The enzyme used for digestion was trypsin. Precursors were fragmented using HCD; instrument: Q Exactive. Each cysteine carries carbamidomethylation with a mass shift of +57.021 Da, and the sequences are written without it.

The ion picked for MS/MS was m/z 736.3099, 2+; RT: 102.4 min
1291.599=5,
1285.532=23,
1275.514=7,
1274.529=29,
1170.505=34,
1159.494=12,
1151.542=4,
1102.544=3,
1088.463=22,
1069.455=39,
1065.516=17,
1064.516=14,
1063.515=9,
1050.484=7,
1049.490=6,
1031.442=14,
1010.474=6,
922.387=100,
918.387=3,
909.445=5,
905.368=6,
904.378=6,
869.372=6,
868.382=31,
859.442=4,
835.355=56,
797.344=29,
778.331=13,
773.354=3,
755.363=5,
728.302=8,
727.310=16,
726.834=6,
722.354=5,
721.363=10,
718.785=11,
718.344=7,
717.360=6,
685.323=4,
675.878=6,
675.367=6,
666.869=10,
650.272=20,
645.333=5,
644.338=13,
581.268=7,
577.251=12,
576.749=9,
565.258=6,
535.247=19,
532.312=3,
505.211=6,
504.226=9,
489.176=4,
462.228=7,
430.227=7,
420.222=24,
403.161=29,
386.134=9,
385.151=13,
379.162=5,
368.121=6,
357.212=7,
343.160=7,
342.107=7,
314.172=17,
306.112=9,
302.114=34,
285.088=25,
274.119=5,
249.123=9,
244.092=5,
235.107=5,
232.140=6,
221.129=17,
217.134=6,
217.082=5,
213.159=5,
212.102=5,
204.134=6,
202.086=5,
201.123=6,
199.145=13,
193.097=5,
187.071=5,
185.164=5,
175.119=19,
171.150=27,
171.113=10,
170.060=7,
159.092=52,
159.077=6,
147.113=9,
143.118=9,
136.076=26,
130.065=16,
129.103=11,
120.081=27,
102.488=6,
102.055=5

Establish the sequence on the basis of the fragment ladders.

Given a precursor m/z of 736.3099 and a charge of 2+, the neutral mass equals 1470.605 Da.

y series (read from the C-terminus; start 19.018, water plus a proton):
y1 175.119: +156.101 = R
y(n) 420.222: +245.103 = perhaps M + N (order unknown)
y(n) 535.247: +115.025 = D
y(n) 650.272: +115.025 = D
y(n) 778.331: +128.059 = Q
y(n) 835.355: +57.024 = G
y(n) 922.387: +87.032 = S
y(n) 1069.455: +147.068 = F
y(n) 1170.505: +101.050 = T
y(n) 1285.532: +115.027 = D
From the last y ion up to MH+: 186.08 = W

From a start of one proton (1.007), the b ions read from the N-terminal end:
b2 302.114: +301.107 = perhaps D + W (order unknown)
b3 403.161: +101.047 = T

Combined: WDTFSGQDD[245.103 Da]R. These steps give only the mass of each gap.

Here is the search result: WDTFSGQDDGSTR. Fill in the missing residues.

GST accounts for the 245.103 gap (calc. 245.101).
The whole peptide comes to 1470.601 Da, against 1470.605 measured.

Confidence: 0.99
Annotated peaks: immonium F 120.08; immonium W 159.09; y1 175.12; int(DT) 217.08; int(TF-CO) 221.13; int(FS) 235.11; int(QD) 244.09; int(TF) 249.12; a2 274.12; b2 302.11; b3-H2O 385.15; b3 403.16; y4 420.22; y5 535.25; y11-H2O++ 576.75; y11-H2O++ 13C 577.25; y6 650.27; parent-H2O++ 727.31; y7 778.33; y8 835.36; y9-H2O 904.38; y9-NH3 905.37; y9 922.39; y10 1069.46; y11 1170.51; y12 1285.53
Probably co-isolated: VVDAGYAGYDSAER, charge 2, m/z 736.84; its peaks: b2 199.15; b3 314.17; y4 462.23; y7 797.34; y8 868.38; y9 1031.44; y10 1088.46; y11 1159.49; y12 1274.53